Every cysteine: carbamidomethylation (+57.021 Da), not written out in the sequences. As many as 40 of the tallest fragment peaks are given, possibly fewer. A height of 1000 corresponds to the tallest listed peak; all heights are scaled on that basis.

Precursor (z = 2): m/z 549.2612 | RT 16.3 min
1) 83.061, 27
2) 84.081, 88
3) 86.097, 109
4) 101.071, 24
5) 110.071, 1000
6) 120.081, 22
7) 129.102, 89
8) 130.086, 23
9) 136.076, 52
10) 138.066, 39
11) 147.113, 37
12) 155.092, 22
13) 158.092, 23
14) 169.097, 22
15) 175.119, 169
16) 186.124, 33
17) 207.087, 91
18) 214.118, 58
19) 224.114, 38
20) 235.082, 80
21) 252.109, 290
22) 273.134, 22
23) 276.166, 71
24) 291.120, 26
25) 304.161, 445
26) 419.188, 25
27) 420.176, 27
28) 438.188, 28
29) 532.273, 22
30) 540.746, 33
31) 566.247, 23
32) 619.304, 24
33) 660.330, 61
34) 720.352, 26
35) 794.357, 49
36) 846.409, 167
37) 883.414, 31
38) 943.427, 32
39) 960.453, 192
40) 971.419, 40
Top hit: HNWQIDER
Probability correct: 99%
Elemental formula: C47H68N16O15 | Explained intensity: 77% | Cleavages seen: 7 of 7 | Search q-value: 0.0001 | Protein match: cysteine-S-conjugate beta-lyase (Cthe_2800, A3DJ70) | Protein positions: 81-88 | Residues whose order the peaks leave open: none
What each peak is:
  175.119 y1
  304.161 y2
  419.188 y3
  532.273 y4
  660.330 y5
  846.409 y6
  960.453 y7
  252.109 b2
  438.188 b3
  566.247 b4
  794.357 b6
  158.092 y1-NH3
  943.427 y7-NH3
  235.082 b2-NH3
  420.176 b3-H2O
  224.114 a2
  540.746 parent-NH3²⁺
  86.097 imm. L/I
  101.071 imm. Q
  110.071 imm. H

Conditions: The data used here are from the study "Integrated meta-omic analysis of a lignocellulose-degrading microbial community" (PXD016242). Recorded for this sample: organism: SEM1b microbial consortium (Ruminiclostridium thermocellum, Coprothermobacter proteolyticus, Methanothermobacter thermautotrophicus and others); material: cells from culture; medium: spruce cellulose medium; time: 23 h. Proteolytic enzyme: trypsin. Measured on Q Exactive (HCD).